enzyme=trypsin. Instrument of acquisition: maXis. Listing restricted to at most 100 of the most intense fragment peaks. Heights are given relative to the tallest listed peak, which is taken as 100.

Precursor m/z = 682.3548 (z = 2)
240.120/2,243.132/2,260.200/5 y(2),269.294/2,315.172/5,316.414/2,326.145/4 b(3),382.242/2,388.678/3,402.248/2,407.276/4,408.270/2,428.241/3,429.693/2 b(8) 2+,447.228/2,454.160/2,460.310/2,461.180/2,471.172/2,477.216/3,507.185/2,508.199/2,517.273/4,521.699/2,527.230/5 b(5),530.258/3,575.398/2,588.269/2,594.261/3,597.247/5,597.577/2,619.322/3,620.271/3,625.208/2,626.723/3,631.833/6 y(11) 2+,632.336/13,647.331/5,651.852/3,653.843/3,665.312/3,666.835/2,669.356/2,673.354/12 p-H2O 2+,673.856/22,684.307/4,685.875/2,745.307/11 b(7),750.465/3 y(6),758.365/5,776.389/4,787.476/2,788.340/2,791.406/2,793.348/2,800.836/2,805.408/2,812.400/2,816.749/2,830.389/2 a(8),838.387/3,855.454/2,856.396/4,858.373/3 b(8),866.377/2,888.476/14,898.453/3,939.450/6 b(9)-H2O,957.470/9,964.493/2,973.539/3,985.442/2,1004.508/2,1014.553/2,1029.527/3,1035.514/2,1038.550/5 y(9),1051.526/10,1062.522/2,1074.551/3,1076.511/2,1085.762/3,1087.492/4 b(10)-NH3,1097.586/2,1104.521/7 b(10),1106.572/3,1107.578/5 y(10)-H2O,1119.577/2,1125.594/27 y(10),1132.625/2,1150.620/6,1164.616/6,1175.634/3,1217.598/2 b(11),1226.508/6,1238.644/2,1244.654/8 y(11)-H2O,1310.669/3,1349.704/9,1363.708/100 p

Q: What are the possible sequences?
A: THSSNSMLVFLK
Certainty: 99%

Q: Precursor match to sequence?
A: Taking 682.3556 as the calculated m/z, the error equals -1.1 ppm.

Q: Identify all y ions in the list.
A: y2, y6, y9, y10 and y11.